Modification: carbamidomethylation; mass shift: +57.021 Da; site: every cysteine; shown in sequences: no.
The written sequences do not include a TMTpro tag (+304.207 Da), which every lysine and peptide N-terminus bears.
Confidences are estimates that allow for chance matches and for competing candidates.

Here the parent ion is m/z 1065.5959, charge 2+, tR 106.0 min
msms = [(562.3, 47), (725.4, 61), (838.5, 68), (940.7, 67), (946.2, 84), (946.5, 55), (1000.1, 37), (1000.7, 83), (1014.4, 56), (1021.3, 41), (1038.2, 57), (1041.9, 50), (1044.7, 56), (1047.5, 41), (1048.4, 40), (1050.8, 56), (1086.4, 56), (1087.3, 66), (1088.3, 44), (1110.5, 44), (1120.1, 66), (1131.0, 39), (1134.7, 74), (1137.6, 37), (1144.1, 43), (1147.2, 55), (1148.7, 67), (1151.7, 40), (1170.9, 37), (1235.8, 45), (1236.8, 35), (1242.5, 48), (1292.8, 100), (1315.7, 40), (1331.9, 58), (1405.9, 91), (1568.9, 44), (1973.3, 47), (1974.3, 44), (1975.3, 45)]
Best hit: SGLYLGSGYLTAIQNLR
ID confidence: fairly high
Not ruled out: none
Calculated mass: 2129.1805 Da
Backbone bonds with an ion: 6 of 16
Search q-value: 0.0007
Measured neutral mass: 2129.177 Da
Termini: one end was not made by the enzyme
Fragment matches:
mz,ion
1148.7,y10
1235.8,y11
1292.8,y12
1405.9,y13
1568.9,y14
562.3,b3
725.4,b4
838.5,b5
1315.7,b10
1236.8,y11 M+1

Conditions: The sample comes from Macaca mulatta. Sample details: run type: fraction series; material: seminal fluid; mixed conditions: pre-THC, moderate THC, heavy THC and post-discontinuation samples plus pooled reference. Peptides were produced with trypsin as the protease. Measurements were performed with Orbitrap Fusion as the instrument. Low-resolution MS/MS; allow 0.5 m/z on fragment masses.